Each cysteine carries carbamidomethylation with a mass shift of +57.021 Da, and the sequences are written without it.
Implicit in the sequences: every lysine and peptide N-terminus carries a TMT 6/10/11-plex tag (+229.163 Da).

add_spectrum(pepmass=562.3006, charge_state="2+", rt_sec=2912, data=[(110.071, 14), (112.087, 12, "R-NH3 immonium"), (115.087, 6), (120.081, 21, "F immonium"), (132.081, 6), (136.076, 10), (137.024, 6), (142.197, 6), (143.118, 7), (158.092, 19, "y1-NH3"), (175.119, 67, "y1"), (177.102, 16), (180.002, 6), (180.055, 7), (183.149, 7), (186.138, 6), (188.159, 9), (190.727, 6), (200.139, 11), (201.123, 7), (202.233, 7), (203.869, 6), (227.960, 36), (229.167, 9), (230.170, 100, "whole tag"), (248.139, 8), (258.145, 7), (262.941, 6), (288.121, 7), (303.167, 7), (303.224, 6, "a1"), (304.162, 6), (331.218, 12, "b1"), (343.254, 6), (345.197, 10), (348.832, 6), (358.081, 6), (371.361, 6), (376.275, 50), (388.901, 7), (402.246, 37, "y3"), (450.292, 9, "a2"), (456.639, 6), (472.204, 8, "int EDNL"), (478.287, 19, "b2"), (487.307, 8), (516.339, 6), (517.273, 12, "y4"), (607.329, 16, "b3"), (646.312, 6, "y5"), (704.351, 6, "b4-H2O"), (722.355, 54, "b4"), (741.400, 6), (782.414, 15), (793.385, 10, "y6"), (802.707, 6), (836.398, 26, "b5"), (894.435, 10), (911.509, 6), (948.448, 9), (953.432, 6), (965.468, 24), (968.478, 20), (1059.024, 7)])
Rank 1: TFEDNLR (prob. 99%)
Formula: C46[13C]4H79N12[15N]O16
Monoisotopic mass: 1122.5872 Da
Share of listed intensity explained: 50%
Bond coverage: 6 of 6

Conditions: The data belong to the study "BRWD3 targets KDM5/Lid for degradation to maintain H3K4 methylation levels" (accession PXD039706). Sample organism: Drosophila melanogaster. Conditions of this sample: material: embryos; time: 18-24 h after egg laying; extract: anti-HA immunoprecipitation; mixed conditions: BRWD3-HA IP and Oregon-R control IP, 3 replicates each. Proteolysis was carried out with trypsin. Fragmentation was carried out by HCD, with Orbitrap Fusion as the instrument.